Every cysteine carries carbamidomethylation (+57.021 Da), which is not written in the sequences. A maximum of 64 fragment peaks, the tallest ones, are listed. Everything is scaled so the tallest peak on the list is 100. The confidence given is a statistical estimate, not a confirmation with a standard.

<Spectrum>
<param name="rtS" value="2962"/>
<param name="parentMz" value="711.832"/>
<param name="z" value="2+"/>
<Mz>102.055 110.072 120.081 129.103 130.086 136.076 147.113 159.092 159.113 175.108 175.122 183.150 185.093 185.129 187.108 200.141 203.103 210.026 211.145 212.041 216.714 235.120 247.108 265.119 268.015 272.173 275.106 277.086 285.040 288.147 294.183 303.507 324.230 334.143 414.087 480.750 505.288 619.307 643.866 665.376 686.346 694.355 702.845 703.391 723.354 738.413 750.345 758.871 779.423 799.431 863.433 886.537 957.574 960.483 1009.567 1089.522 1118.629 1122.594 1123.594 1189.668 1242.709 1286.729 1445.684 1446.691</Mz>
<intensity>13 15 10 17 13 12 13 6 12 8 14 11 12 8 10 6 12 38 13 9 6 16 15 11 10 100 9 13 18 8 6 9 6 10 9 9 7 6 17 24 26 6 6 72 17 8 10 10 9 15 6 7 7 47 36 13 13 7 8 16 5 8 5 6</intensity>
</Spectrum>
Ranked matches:
  SVM(ox)EPLMELSDR (confidence 0.90)
Modifications: oxidation on M3
Elemental formula: C58H99N15O22S2
Monoisotopic mass: 1421.6531 Da
Cleavages seen: 7 of 11
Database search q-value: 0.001
From protein: Anti-sigma factor antagonist (KB449_21720, A0ABT6TLI0)
Measured neutral mass: 1421.649 Da
What each peak is:
102.06	imm(E)
159.11	a(2)
175.12	y(1)
187.11	b(2)
334.14	b(3)
480.75	y(8) 2+
619.31	y(5)
750.35	y(6)
863.43	y(7)
960.48	y(8)
1089.52	y(9)

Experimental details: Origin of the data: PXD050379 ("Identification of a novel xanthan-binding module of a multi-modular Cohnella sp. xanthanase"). Sample organism: Cohnella sp. Proteolysis: trypsin. The peptide ions were fragmented by HCD; the mass spectrometer was Q Exactive HF.